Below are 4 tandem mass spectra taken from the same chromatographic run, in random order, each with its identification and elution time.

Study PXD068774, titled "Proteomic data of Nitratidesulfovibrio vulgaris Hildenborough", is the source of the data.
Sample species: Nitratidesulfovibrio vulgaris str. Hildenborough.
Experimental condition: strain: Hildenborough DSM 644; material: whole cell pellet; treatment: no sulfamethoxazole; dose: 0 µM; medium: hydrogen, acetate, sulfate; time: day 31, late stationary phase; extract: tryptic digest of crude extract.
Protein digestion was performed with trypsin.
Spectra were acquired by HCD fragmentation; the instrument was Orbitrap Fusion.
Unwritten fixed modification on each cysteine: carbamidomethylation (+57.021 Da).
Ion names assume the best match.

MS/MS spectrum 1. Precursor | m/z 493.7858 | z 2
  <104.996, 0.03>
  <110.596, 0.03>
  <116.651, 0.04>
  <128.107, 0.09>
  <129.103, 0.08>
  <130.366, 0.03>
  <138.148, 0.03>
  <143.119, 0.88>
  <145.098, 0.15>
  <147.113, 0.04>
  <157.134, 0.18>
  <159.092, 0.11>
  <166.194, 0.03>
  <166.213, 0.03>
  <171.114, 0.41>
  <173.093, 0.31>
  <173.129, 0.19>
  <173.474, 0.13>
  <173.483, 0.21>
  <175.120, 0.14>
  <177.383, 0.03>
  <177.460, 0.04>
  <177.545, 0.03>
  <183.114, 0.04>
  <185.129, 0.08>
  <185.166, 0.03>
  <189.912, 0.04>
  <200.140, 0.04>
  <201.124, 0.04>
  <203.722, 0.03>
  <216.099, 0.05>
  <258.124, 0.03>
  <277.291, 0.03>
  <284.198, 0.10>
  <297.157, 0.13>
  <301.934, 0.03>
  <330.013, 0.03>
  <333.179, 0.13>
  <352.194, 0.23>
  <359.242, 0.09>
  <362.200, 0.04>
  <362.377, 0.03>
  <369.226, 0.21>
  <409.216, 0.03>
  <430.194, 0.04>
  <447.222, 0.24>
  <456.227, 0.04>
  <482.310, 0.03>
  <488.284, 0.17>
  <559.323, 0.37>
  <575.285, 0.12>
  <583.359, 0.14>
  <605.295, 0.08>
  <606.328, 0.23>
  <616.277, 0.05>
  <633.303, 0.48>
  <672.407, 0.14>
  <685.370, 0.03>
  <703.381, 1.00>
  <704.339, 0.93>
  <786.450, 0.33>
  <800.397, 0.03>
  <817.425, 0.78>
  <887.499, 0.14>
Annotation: 173.13 -> a2+, 175.12 -> y1+, 183.11 -> b2-H2O+, 201.12 -> b2+, 297.16 -> b3-H2O+, 359.24 -> y3+, 488.28 -> y4+, 559.32 -> y5+, 672.41 -> y6+, 786.45 -> y7+, 887.50 -> y8+
Rank 1: VTNLAELAR
Confidence in the match: confident, 99%
Probable co-eluting peptide: AVIAWNGEK (2+, m/z 494.27): 147.11 -> y1+, 171.11 -> b2+, 284.20 -> b3+, 333.18 -> y3+, 447.22 -> y4+, 633.30 -> y5+, 704.34 -> y6+, 817.43 -> y7+
tR = 40.5 min

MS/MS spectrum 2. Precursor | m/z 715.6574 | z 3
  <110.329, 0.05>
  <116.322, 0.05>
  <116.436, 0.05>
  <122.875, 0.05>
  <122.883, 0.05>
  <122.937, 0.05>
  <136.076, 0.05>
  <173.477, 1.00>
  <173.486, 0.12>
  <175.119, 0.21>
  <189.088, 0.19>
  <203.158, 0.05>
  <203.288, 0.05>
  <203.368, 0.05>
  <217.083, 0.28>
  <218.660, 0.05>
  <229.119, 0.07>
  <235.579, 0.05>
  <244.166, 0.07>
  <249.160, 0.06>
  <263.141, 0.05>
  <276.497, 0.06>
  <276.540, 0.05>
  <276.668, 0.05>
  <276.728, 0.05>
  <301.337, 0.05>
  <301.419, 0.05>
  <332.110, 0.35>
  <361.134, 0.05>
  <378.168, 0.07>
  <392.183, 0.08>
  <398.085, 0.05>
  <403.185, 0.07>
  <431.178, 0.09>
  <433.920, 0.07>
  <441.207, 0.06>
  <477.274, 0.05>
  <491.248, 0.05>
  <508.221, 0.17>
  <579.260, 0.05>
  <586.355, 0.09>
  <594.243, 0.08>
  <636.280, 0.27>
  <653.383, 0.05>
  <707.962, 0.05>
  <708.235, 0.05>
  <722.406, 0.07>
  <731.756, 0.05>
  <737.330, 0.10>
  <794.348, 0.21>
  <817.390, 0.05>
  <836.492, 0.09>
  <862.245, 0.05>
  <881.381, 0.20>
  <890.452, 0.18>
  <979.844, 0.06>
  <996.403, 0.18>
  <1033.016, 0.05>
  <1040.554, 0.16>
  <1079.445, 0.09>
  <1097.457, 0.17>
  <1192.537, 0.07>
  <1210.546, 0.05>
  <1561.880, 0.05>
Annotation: 136.08 -> Y immonium, 175.12 -> y1+, 189.09 -> a2+, 217.08 -> b2+, 229.12 -> int(ID), 263.14 -> int(VY), 332.11 -> b3+, 361.13 -> int(TDSG), 378.17 -> int(DVY), 392.18 -> int(YID), 403.19 -> a4+, 431.18 -> b4+, 508.22 -> y4+, 579.26 -> y5+, 594.24 -> b5+, 636.28 -> y6+, 737.33 -> y7+, 794.35 -> y8+, 881.38 -> y9+, 996.40 -> y10+, 1079.45 -> y11-H2O+, 1097.46 -> y11+, 1192.54 -> y12-H2O+, 1210.55 -> y12+
Rank 1: SEDVYIDLLTDSGTGAMSDR
Confidence in the match: confident, 99%
tR = 91.4 min

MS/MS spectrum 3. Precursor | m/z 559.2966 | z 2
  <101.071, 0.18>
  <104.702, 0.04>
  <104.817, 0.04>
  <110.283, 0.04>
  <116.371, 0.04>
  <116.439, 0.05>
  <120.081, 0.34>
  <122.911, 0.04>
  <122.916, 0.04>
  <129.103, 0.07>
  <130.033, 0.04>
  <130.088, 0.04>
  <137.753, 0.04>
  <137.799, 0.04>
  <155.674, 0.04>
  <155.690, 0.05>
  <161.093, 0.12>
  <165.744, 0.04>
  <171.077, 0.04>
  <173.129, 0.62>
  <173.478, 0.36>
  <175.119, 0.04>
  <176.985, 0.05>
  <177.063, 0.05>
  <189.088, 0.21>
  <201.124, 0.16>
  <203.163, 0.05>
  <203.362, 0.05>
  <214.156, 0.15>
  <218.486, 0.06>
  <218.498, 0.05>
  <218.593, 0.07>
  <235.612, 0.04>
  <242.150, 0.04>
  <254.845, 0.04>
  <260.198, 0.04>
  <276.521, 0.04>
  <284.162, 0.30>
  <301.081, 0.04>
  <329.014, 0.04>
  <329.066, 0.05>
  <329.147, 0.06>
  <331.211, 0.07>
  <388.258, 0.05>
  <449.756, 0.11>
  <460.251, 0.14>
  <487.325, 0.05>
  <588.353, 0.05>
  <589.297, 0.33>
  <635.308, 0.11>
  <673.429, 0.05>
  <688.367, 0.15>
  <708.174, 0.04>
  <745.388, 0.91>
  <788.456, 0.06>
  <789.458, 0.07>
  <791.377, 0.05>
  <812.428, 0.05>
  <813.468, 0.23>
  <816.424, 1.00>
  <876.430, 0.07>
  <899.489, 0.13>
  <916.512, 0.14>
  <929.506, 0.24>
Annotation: 161.09 -> a2+, 171.08 -> b2-H2O+, 173.13 -> int(SI-CO), 175.12 -> y1+, 189.09 -> b2+, 201.12 -> int(SI), 242.15 -> int(IAG), 284.16 -> b3-H2O+, 331.21 -> y3+, 460.25 -> y4+, 589.30 -> y5+, 688.37 -> y6+, 745.39 -> y7+, 816.42 -> y8+, 929.51 -> y9+
Rank 1: TSIAGVEEVGR
Confidence in the match: confident, 99%
tR = 33.0 min

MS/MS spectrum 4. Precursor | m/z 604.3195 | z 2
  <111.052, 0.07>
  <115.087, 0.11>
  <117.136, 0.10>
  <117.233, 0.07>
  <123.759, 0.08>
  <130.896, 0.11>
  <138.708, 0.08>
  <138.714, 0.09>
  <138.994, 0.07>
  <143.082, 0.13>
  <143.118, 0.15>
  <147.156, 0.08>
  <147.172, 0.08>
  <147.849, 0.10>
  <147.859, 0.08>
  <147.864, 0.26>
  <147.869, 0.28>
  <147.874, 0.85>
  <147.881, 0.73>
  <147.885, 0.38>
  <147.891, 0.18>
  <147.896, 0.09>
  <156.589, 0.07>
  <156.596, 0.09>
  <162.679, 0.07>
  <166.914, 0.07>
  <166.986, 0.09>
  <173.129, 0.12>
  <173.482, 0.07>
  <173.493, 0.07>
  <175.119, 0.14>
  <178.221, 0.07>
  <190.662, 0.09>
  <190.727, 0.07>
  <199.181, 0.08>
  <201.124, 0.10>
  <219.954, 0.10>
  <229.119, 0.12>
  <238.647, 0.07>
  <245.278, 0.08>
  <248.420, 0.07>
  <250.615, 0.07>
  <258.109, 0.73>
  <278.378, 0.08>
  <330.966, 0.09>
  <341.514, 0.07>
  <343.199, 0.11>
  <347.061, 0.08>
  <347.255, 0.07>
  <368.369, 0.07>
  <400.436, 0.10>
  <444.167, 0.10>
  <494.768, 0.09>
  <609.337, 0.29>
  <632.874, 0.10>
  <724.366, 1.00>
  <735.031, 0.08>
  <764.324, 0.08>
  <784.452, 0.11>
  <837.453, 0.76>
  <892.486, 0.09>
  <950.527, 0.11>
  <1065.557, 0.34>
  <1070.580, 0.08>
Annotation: 115.09 -> a2+, 143.08 -> b2+, 175.12 -> y1+, 258.11 -> b3+, 609.34 -> y5+, 724.37 -> y6+, 837.45 -> y7+, 950.53 -> y8+, 1065.56 -> y9+
Rank 1: AADLLDSFTVR
Confidence in the match: confident, 99%
tR = 74.2 min